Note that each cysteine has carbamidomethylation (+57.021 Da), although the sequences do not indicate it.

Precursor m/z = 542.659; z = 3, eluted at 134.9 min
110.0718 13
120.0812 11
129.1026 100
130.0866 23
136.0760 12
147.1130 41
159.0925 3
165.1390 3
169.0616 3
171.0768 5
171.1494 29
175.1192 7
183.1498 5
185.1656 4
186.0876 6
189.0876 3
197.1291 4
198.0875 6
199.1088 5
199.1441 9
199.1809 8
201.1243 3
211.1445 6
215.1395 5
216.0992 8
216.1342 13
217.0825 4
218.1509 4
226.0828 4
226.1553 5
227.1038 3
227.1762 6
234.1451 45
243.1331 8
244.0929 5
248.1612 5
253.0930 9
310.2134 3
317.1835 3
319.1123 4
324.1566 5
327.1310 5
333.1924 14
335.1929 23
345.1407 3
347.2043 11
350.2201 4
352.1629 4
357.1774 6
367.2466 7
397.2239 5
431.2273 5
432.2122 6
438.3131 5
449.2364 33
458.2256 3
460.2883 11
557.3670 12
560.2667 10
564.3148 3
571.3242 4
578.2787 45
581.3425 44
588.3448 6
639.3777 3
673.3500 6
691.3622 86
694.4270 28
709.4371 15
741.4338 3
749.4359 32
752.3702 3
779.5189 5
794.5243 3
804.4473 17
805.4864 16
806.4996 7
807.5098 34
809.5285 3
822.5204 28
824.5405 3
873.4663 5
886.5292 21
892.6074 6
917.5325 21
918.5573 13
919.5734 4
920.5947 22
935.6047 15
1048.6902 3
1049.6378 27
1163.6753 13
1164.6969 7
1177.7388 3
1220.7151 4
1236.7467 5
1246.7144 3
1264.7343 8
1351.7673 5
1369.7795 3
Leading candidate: KPLRVDLILENTSK
Match confidence: 99%
Modifications: none; Molecular formula: C72H128N20O22; Theoretical neutral mass: 1624.9512 Da; Explained intensity: 64%; Organism: Homo sapiens
What each peak is: 129.10 = y_1-H2O+ | 130.09 = y_1-NH3+ | 147.11 = y_1+ | 159.09 = y_3-H2O++ | 171.08 = internal TS-H2O | 183.15 = internal PL-CO | 189.09 = internal TS | 198.09 = internal NT-H2O | 199.18 = internal LI-CO | 211.14 = internal PL | 215.14 = internal LE-CO | 216.10 = internal NT | 216.13 = y_2-H2O+ | 226.08 = internal EN-H2O | 226.16 = b_2+ | 227.18 = internal LI | 234.15 = y_2+ | 243.13 = internal LE | 244.09 = internal EN | 317.18 = y_3-H2O+ | 327.13 = internal ENT-H2O | 335.19 = y_3+ | 345.14 = internal ENT | 357.18 = internal LEN | 367.25 = internal PLR | 431.23 = y_4-H2O+ | 432.21 = y_4-NH3+ | 449.24 = y_4+ | 458.23 = internal LENT | 560.27 = y_5-H2O+ | 578.28 = y_5+ | 581.34 = internal PLRVD | 673.35 = y_6-H2O+ | 691.36 = y_6+ | 694.43 = internal PLRVDL | 709.44 = b_6+ | 749.44 = y_13++ | 794.52 = a_7+ | 804.45 = y_7+ | 805.49 = b_7-NH3+ | 822.52 = b_7+ | 917.53 = y_8+ | 935.60 = b_8+ | 1048.69 = b_9+ | 1177.74 = b_10+

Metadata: The sample was prepared from Homo sapiens. Experimental condition: strain: HEK293T; material: cells; method: Q Exactive, data-dependent MS/MS. enzyme=trypsin. Fragmentation by HCD.